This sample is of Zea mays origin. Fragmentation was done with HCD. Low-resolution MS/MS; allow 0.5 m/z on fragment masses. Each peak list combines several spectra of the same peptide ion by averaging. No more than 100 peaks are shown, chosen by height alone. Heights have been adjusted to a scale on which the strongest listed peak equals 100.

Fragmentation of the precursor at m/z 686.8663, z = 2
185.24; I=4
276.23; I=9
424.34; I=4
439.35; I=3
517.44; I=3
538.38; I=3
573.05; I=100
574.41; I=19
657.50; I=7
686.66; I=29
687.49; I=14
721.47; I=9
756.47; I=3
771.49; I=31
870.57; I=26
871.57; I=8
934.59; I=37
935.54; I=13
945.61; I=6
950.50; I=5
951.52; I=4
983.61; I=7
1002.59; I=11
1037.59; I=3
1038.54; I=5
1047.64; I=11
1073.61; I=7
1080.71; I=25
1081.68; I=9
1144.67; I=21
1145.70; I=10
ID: VEPLVNM(+15.99)GQITR
Assignment confidence: 99%
PTMs: oxidation on M7; Molecular formula: C58H101N17O19S; Calculated monoisotopic mass: 1371.7180 Da; Bonds covered: 8 of 11; Stretches of unproven order: V1-E2, Q9-I10, T11-R12
Annotated peaks:
y2: 276.23
b4: 439.35
y4: 517.44
b5: 538.38
y10++: 573.05
y5: 574.41
y6: 721.47
a7: 771.49
y8: 934.59
y8 13C: 935.54
y9: 1047.64
b10-NH3: 1080.71
b10-NH3 13C: 1081.68
y10: 1144.67
y10 13C: 1145.70